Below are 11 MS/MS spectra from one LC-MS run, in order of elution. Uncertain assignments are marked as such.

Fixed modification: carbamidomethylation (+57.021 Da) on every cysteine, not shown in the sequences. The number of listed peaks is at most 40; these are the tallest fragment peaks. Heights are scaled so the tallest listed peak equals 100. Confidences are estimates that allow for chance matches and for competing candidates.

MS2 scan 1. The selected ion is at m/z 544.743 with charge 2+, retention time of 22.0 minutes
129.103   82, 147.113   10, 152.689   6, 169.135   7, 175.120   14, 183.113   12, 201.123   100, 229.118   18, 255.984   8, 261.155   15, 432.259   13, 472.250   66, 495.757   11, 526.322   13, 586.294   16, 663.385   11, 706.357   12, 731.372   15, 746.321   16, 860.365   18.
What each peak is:
147.113	y1
261.155	y2
472.250	y4
586.294	y5
746.321	y6
860.365	y7
229.118	b2
129.103	y1-H2O
201.123	a2
Peptide: DLNCNPNNK - very strong

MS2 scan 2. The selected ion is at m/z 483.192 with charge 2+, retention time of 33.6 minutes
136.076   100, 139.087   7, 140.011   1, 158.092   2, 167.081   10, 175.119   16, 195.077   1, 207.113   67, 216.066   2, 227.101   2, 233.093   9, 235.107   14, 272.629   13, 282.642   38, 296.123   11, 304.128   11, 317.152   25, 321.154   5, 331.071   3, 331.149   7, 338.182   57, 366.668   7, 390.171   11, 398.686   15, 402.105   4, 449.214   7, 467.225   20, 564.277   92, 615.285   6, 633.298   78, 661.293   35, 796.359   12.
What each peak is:
175.119	y1
338.182	y2
467.225	y3
564.277	y4
282.642	y4^2
235.107	b2
402.105	b3
158.092	y1-NH3
321.154	y2-NH3
449.214	y3-H2O
633.298	y5-H3PO4
317.152	y5-H3PO4^2
796.359	y6-H3PO4
398.686	y6-H3PO4^2
304.128	b3-H3PO4
207.113	a2
227.101	int(PE)
331.071	int(YS[+79.9663])
136.076	imm(Y)
Peptide: AYS[+79.9663]PEYR - very strong

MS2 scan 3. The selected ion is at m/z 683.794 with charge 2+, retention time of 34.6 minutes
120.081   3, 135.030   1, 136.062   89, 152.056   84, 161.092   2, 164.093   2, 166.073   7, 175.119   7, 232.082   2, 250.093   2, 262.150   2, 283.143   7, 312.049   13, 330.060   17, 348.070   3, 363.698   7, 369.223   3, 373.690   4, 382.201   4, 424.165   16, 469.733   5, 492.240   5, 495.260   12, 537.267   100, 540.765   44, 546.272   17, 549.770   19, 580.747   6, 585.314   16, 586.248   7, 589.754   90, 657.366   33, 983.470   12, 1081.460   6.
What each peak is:
175.119	y1
262.150	y2
657.366	y6
589.754	y10^2
363.698	y7-H3PO4^2
983.470	y9-H3PO4
492.240	y9-H3PO4^2
540.765	y10-H3PO4^2
580.747	y10-H2O^2
161.092	a2
Peptide: TSPPCS[+79.9663]PANLSR - very strong

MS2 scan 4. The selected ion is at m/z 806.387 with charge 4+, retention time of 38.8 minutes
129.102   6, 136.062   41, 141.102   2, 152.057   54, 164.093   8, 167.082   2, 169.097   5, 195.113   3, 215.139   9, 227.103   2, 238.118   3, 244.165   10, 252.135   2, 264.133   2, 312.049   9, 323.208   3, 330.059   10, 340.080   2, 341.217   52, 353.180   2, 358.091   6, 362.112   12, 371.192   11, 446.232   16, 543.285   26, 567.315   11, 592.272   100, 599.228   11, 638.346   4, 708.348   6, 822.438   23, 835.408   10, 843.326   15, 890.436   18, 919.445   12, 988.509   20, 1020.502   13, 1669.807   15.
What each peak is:
244.165	y2
341.217	y3
567.315	y5
638.346	y6
822.438	y8
592.272	y11^2
371.192	b3
1020.502	b19^2
129.102	y1-H2O
323.208	y3-H2O
708.348	y7-NH3
446.232	y9-H3PO4^2
988.509	y10-H3PO4
543.285	y11-H3PO4^2
353.180	b3-H2O
215.139	a2
141.102	int(AP-CO)
169.097	int(AP)
195.113	int(PP)
227.103	int(PE)
362.112	int(PPS[+79.9663])
Peptide: LEQPEEDKYSKPTAPAPSAPPS[+79.9663]PSAPEPPK - strong

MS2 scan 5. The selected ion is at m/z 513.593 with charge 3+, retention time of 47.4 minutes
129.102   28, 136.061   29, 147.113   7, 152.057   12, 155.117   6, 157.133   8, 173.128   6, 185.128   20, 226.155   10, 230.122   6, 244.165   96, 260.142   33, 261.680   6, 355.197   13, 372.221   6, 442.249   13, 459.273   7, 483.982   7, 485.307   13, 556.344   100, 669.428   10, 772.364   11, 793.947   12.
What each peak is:
147.113	y1
244.165	y2
372.221	y3
485.307	y4
556.344	y5
669.428	y6
260.142	b2
129.102	y1-H2O
226.155	y2-H2O
355.197	y3-NH3
442.249	b4-H3PO4
772.364	b7-H3PO4
157.133	int(LA-CO)
185.128	int(LA)
Peptide: KMS[+79.9663]IQDSLALQPK - strong; or KMSIQDS[+79.9663]LALQPK - very weak
The fragments leave the site open.

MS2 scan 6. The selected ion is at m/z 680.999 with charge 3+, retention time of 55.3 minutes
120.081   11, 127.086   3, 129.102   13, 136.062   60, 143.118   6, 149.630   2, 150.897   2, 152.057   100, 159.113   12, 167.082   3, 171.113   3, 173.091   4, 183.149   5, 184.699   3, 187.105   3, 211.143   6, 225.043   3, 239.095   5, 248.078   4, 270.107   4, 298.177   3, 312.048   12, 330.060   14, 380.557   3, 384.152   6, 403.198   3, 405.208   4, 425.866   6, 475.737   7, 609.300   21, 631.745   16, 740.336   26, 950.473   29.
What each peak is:
405.208	y4
609.300	y6
740.336	y7
950.473	y9
475.737	y9^2
171.113	b2
129.102	y1-H2O
143.118	a2
298.177	int(PSL)
120.081	imm(F)
Peptide: LGGKPSSPSLS[+79.9663]PLMGFGSNK - weak; or LGGKPSS[+79.9663]PSLSPLMGFGSNK - very weak; or LGGKPSSPS[+79.9663]LSPLMGFGSNK - very weak; or LGGKPS[+79.9663]SPSLSPLMGFGSNK - very weak
The fragments leave the site open.

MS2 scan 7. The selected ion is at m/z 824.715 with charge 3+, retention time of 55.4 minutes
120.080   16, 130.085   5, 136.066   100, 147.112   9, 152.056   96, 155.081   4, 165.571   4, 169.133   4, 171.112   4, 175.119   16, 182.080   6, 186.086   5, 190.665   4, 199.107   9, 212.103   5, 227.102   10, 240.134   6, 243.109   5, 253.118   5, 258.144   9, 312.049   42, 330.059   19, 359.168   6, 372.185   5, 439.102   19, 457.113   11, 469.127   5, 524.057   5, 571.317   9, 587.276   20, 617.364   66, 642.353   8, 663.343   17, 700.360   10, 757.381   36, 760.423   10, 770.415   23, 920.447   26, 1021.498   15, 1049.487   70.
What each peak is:
147.112	y1
617.364	y5
359.168	b3
587.276	b5
700.360	b6
757.381	b7
920.447	b8
1049.487	b9
130.085	y1-NH3
663.343	y13-H3PO4^2
1021.498	a9
Peptide: RSDLDLGYEPEGSAS[+79.9663]PTPPYLK - weak; or RSDLDLGYEPEGSASPT[+79.9663]PPYLK - very weak; or RSDLDLGYEPEGS[+79.9663]ASPTPPYLK - very weak
The fragments leave the site open.

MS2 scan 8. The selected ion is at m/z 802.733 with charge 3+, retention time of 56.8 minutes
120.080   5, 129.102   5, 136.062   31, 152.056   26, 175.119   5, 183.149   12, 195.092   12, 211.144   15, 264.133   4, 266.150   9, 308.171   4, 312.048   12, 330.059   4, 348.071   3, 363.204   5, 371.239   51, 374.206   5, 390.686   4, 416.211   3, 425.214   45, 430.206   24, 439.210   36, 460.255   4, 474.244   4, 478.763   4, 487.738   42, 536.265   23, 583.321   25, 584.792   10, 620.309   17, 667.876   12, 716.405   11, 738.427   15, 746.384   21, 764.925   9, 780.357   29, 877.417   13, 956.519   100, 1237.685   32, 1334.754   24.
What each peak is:
175.119	y1
371.239	y3
583.321	y5
746.384	y6
956.519	y8
478.763	y8^2
1237.685	y11
1334.754	y12
667.876	y12^2
716.405	y13^2
764.925	y14^2
308.171	b3
780.357	b9-H3PO4
390.686	b9-H3PO4^2
877.417	b10-H3PO4
439.210	b10-H3PO4^2
487.738	b11-H3PO4^2
536.265	b12-H3PO4^2
584.792	b13-H3PO4^2
620.309	b14-H3PO4^2
183.149	int(LP-CO)
211.144	int(LP)
266.150	int(PPA)
363.204	int(PPPA)
374.206	int(PLY)
460.255	int(PPPPA)
Peptide: HGLTSGSAS[+79.9663]PPPPALPLYPDPVR - moderate; or HGLTSGS[+79.9663]ASPPPPALPLYPDPVR - very weak; or HGLTS[+79.9663]GSASPPPPALPLYPDPVR - very weak; or HGLT[+79.9663]SGSASPPPPALPLYPDPVR - very weak
The fragments leave the site open.

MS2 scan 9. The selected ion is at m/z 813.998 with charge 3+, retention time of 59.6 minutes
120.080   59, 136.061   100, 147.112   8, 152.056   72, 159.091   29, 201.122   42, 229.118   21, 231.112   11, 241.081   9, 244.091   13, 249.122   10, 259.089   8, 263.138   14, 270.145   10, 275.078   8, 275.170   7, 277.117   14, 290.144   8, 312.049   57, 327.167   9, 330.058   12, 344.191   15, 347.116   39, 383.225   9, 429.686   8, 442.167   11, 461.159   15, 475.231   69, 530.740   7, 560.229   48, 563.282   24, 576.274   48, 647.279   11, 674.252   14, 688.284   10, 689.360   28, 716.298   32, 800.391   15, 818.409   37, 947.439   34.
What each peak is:
147.112	y1
275.170	y2
442.167	y3
674.252	y5
347.116	b2
461.159	b3
560.229	b4
688.284	b5
344.191	y3-H3PO4
475.231	y4-H3PO4
576.274	y5-H3PO4
689.360	y6-H3PO4
818.409	y7-H3PO4
947.439	y8-H3PO4
241.081	int(EE-H2O)
244.091	int(QD)
249.122	int(EF-CO)
259.089	int(EE)
275.078	int(CN)
277.117	int(EF)
120.080	imm(F)
159.091	imm(W)
Peptide: WCNVQSTQDEFEELTMS[+79.9663]QK - very strong

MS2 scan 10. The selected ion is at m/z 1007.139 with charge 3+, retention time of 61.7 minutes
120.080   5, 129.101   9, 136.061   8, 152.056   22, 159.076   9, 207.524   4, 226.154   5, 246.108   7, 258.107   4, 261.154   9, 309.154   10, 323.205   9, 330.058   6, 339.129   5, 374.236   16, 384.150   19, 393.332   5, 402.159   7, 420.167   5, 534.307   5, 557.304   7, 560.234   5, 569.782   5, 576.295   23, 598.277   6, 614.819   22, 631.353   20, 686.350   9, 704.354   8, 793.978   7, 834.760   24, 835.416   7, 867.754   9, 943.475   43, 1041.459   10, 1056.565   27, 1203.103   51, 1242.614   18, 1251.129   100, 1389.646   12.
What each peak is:
261.154	y2
374.236	y3
576.295	y5
704.354	y6
1041.459	y9
159.076	b2
246.108	b3
420.167	b5
129.101	y1-H2O
686.350	y6-H2O
943.475	y9-H3PO4
1056.565	y10-H3PO4
1389.646	y13-H3PO4
1203.103	y24-H3PO4^2
402.159	b5-H2O
226.154	int(PK)
309.154	int(PPGG)
323.205	int(PPK)
598.277	int(PGSQLD)
Peptide: TGSSSPPGGPPKPGSQLDSMLGS[+79.9663]LQSDLNK - strong

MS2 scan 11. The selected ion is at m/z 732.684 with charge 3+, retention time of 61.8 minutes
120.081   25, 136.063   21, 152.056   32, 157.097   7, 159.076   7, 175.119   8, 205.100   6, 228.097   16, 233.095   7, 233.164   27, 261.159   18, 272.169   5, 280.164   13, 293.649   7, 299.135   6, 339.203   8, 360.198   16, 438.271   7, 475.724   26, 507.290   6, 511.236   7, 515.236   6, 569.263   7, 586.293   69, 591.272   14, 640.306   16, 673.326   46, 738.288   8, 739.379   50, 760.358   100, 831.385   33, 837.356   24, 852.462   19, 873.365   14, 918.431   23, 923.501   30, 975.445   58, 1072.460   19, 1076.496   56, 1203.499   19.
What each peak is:
175.119	y1
360.198	y3
586.293	y5
293.649	y5^2
673.326	y6
760.358	y7
831.385	y8
918.431	y9
975.445	y10
1076.496	y11
233.095	b2
738.288	b6
837.356	b7
569.263	y5-NH3
640.306	b6-H3PO4
739.379	b7-H3PO4
852.462	b8-H3PO4
923.501	b9-H3PO4
205.100	a2
159.076	int(TG)
339.203	int(PIQ)
438.271	int(PIQV)
Peptide: TMS[+79.9663]PIQVLAVTGSASSPEQGR - strong

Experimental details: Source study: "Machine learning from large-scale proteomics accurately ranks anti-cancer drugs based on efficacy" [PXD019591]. The biological material was derived from Homo sapiens. Sample conditions: material: cancer cell line. Protease used: trypsin. Data acquired on Q Exactive Plus.